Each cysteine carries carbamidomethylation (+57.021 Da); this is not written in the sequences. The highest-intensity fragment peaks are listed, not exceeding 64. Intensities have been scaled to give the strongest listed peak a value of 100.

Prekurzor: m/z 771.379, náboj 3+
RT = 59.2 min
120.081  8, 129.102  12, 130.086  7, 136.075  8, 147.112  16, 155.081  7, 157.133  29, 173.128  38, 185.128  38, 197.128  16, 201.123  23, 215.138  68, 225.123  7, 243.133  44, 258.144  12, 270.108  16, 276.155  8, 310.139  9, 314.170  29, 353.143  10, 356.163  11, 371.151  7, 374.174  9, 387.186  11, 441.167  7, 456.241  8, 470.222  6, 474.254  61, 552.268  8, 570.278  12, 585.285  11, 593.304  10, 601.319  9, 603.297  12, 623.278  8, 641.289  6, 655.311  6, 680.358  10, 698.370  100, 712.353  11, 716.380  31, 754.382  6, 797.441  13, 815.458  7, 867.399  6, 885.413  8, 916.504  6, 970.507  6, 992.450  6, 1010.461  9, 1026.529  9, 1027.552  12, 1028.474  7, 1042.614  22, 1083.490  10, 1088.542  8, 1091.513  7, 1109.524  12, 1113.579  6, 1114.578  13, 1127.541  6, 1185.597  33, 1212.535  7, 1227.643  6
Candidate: ELMLTSDHTVPGDTVLEPTEK
Certainty: very high
Formula: C99H162N24O37S | Calculated monoisotopic mass: 2311.1253 Da | Bonds covered: 12 of 20 | Species: Mus musculus | Order taken from the database: E1-L2, L4-T9, G12-D13, P18-T19
Peak annotations:
120.081  8 (unknown), 129.102  12 (y1-H2O+), 130.086  7 (y1-NH3+), 136.075  8 (unknown), 147.112  16 (y1+), 155.081  7 (int(PG)), 157.133  29 (unknown), 173.128  38 (int(TV-CO)), 185.128  38 (unknown), 197.128  16 (int(VP)), 201.123  23 (int(TV)), 215.138  68 (a2+), 225.123  7 (b2-H2O+), 243.133  44 (b2+), 258.144  12 (y2-H2O+), 270.108  16 (int(PGD)), 276.155  8 (y2+), 310.139  9 (unknown), 314.170  29 (unknown), 353.143  10 (unknown), 356.163  11 (b3-H2O+), 371.151  7 (unknown), 374.174  9 (b3+), 387.186  11 (unknown), 441.167  7 (unknown), 456.241  8 (y4-H2O+), 470.222  6 (int(PGDTV)), 474.254  61 (y4+), 552.268  8 (unknown), 570.278  12 (unknown), 585.285  11 (y5-H2O+), 593.304  10 (y11++), 601.319  9 (unknown), 603.297  12 (y5+), 623.278  8 (unknown), 641.289  6 (unknown), 655.311  6 (unknown), 680.358  10 (unknown), 698.370  100 (y6-H2O+), 712.353  11 (unknown), 716.380  31 (y6+), 754.382  6 (unknown), 797.441  13 (y7-H2O+), 815.458  7 (y7+), 867.399  6 (unknown), 885.413  8 (unknown), 916.504  6 (y8+), 970.507  6 (unknown), 992.450  6 (unknown), 1010.461  9 (b9-H2O+), 1026.529  9 (unknown), 1027.552  12 (unknown), 1028.474  7 (b9+), 1042.614  22 (unknown), 1083.490  10 (unknown), 1088.542  8 (y10+), 1091.513  7 (unknown), 1109.524  12 (b10-H2O+), 1113.579  6 (unknown), 1114.578  13 (unknown), 1127.541  6 (b10+), 1185.597  33 (y11+), 1212.535  7 (unknown), 1227.643  6 (unknown)

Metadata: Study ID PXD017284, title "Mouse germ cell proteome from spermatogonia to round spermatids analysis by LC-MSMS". Taxon: Mus musculus. Digestion enzyme: trypsin. Fragmentation was carried out by HCD, with Q Exactive HF as the instrument.